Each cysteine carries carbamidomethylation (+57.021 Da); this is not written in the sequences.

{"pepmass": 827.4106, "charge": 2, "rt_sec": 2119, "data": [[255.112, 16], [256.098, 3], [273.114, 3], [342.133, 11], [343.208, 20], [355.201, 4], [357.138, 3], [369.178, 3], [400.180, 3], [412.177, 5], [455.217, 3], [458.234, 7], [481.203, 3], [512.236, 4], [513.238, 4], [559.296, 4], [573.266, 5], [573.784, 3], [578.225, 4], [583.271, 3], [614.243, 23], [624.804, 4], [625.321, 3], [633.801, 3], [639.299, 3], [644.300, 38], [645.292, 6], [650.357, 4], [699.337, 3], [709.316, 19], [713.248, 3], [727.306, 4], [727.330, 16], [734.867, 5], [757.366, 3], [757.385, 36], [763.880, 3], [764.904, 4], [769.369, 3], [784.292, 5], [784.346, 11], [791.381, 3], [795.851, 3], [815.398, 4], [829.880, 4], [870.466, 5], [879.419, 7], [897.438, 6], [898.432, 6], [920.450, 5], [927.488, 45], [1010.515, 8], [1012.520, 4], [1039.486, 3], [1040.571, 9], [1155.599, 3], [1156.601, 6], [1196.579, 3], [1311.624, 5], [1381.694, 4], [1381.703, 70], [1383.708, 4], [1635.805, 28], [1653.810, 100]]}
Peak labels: 343.208: y3; 458.234: y4; 573.266: y5; 644.300: y6; 757.385: y7; 870.466: y8; 927.488: y9; 1040.571: y10; 1155.599: y11; 1381.694: y13; 734.867: y14++; 614.243: b7; 727.330: b8; 784.346: b9; 897.438: b10; 1010.515: b11; 1196.579: b13; 481.203: b6-H2O; 709.316: b8-H2O; 879.419: b10-H2O; 1653.810: prec; 455.217: internal PEDL; 512.236: internal PEDLG; 625.321: internal PEDLGI
Putative peptide: AGGSPEDLGIIADDPAR (high)
Formula: C69H112N20O27
Mass error: +3.7 ppm
From protein: Molybdopterin molybdenumtransferase (moeA, Q57CZ6)
Position in protein: 212-228
Residues the ladder does not order: A1-G3, P5-E6, P15-R17

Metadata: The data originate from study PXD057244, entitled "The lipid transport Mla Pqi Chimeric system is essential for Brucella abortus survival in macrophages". Sample organism: Brucella abortus. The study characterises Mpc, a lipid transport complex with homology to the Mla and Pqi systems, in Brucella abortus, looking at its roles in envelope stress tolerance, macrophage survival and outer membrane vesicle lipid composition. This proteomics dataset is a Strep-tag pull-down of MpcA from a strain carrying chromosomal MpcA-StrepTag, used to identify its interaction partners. Protease: trypsin. MS/MS acquired on timsTOF Pro.